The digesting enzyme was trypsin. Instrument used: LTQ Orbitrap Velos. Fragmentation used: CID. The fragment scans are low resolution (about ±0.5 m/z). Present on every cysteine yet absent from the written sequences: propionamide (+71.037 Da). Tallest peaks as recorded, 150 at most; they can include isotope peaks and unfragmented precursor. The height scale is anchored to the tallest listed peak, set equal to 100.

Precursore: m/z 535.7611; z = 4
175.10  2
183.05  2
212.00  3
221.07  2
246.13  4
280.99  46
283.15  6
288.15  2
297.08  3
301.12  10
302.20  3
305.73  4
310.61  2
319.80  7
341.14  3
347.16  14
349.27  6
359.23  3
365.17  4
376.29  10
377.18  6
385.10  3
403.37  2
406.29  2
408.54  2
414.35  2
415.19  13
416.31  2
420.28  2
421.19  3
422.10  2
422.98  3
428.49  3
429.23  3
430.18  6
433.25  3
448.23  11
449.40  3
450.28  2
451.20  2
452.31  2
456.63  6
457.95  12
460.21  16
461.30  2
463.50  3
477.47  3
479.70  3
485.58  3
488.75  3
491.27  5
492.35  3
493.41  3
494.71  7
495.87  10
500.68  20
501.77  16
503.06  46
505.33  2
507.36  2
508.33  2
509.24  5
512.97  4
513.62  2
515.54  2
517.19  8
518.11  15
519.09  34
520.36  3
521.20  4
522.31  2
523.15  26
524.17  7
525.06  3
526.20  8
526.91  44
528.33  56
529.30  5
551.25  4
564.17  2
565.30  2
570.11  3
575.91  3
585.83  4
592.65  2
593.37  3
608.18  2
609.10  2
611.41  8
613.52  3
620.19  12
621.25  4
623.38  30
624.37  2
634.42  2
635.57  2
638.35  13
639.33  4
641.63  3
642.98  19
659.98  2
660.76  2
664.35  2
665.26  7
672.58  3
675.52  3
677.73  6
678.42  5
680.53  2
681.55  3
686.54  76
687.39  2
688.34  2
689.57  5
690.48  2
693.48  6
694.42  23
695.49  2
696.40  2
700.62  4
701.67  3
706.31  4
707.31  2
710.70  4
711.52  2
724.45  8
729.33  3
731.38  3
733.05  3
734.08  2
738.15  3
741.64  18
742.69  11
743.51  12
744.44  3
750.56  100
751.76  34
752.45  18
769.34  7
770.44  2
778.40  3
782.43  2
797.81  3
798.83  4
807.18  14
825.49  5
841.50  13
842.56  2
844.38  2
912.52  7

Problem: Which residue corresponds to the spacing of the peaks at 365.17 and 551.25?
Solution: For a gap of 186.08, the match is tryptophan (W), with residue mass 186.08.

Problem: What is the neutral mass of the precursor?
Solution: That works out to 2139.015 Da: (m/z − 1.00728) × 4.

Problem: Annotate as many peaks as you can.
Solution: 301.12 (y3 +PGK); 415.19 (y4 +N); 528.33 (y5 +L); 642.98 (y12++); 686.54 (y13++ +S); 457.95 (y13+++); 365.17 (b3 +HLN); 551.25 (b4 +W); 638.35 (b5 +S); 769.34 (b6 +M); 750.56 (b13++); 500.68 (b13+++); 807.18 (b14++ +L); 623.38 (y6-H2O); 347.16 (b3-H2O); 620.19 (b5-H2O); 416.31 (y4 13C); 529.30 (y5 13C); 639.33 (b5 13C); 770.44 (b6 13C)

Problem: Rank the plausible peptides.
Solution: HLNWSMSDDKGNNLLNPGK
Certainty: 99%
Could also be: none found

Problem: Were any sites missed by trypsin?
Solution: Missed after K10; count 1.

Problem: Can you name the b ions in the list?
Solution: b3, b4, b5, b6, b13 and b14.